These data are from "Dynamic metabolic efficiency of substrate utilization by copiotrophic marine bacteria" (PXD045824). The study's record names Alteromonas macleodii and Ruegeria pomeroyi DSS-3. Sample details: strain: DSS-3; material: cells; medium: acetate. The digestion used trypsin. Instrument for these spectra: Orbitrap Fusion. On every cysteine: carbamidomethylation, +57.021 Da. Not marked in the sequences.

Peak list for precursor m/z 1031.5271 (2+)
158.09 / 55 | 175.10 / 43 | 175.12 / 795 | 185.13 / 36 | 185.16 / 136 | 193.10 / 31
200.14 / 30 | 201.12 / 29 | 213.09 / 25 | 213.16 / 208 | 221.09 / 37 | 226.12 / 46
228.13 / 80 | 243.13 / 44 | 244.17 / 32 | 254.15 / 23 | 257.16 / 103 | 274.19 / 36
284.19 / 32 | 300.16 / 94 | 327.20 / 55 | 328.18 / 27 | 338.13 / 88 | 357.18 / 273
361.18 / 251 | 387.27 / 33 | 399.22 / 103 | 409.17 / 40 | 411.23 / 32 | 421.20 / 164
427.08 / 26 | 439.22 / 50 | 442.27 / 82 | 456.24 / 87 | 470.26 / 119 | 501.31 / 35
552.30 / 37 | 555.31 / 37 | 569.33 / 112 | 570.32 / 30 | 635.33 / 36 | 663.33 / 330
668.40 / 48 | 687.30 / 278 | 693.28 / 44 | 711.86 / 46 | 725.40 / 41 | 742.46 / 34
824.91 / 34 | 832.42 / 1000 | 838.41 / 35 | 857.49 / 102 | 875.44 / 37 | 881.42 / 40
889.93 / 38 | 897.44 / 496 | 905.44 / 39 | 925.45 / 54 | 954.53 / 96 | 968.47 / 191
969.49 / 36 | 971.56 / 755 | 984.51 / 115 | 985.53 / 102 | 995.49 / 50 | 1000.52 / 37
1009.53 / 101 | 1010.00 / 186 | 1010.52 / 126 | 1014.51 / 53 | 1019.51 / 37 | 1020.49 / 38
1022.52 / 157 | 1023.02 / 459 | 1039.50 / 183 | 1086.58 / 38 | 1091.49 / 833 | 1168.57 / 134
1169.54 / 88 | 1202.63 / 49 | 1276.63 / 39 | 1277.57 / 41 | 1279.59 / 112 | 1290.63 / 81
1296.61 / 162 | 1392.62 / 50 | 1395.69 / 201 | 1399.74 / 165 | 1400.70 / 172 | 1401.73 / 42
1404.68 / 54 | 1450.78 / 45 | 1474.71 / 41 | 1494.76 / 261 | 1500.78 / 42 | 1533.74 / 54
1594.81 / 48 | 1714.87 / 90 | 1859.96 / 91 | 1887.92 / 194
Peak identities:
y1 +R	175.12
y2 +V	274.19
y3 +I	387.27
y4 +N	501.31
y7 +AGI	742.46
y9 +QT	971.56
y10 +D	1086.58
y14	1399.74
y17 2+ +D[Cation:Na]LE	889.93
y18 2+ +A	925.45
b2 +VL	213.16
b3 +A	284.19
b4 +D[Cation:Na]	421.20
b6 +LE	663.33
b9 +GAN	905.44
b11 +AD	1091.49
b19	1887.92
y1-NH3	158.09
y2-NH3	257.16
y9-NH3	954.53
y11-H2O 2+	570.32
y17-NH3 2+	881.42
a2	185.16
a6	635.33
precursor-H2O 2+	1022.52
precursor-NH3 2+	1023.02
internal LEG	300.16
internal NIV	327.20
Candidate: VLADLEGANADQTAGINIVR with a sodium ion in place of a proton (+21.982 Da) (unlocalised)
Estimated probability: 90%
From protein: Chaperonin GroEL (groEL, Q5LV15)
Protein positions: 425-444
Taxon: Ruegeria pomeroyi